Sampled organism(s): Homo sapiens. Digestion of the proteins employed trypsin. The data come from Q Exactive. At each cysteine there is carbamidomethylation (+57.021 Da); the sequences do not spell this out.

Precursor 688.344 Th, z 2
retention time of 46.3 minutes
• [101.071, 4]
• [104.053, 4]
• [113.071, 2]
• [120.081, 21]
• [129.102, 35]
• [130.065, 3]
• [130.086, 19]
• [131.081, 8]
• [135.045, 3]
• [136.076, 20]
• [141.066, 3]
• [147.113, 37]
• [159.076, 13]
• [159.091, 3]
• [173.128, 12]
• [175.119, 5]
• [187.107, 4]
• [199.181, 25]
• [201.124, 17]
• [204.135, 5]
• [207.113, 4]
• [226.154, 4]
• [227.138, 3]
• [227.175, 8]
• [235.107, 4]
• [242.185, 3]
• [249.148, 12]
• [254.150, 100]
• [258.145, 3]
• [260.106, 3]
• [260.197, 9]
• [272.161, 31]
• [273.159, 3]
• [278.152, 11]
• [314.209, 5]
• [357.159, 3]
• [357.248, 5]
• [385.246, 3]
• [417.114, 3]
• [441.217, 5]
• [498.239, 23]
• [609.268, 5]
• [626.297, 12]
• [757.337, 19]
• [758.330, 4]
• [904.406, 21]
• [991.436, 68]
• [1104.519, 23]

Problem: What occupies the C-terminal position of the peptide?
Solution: Residue: lysine (K).

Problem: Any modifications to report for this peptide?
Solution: Modifications to report: none.

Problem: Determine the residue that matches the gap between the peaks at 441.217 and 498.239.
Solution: The gap is 57.022, which matches glycine (G), residue mass 57.021.

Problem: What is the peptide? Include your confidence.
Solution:
* ASLLSFMQGYMK - very strong, 99%

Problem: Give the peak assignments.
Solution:
147.113 → y1
278.152 → y2
441.217 → y3
498.239 → y4
626.297 → y5
757.337 → y6
904.406 → y7
991.436 → y8
1104.519 → y9
159.076 → b2
272.161 → b3
385.246 → b4
129.102 → y1-H2O
130.086 → y1-NH3
609.268 → y5-NH3
141.066 → b2-H2O
254.150 → b3-H2O
131.081 → a2
357.248 → a4
173.128 → int SL-CO
199.181 → int LL-CO
201.124 → int SL
207.113 → int SF-CO
227.175 → int LL
235.107 → int SF
260.106 → int MQ
314.209 → int SLL
101.071 → Imm-Q
104.053 → Imm-M
120.081 → Imm-F
136.076 → Imm-Y

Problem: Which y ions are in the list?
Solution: y1, y2, y3, y4, y5, y6, y7, y8 and y9.

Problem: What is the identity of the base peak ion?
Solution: The ion at m/z 254.150 is b3-H2O, corresponding to the first 3 residues (ASL), charge 1+ after loss of water.

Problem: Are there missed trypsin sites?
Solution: No missed cleavages.

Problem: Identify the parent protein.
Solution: Apolipoprotein C-III (APOC3, P02656), residues 26 to 37.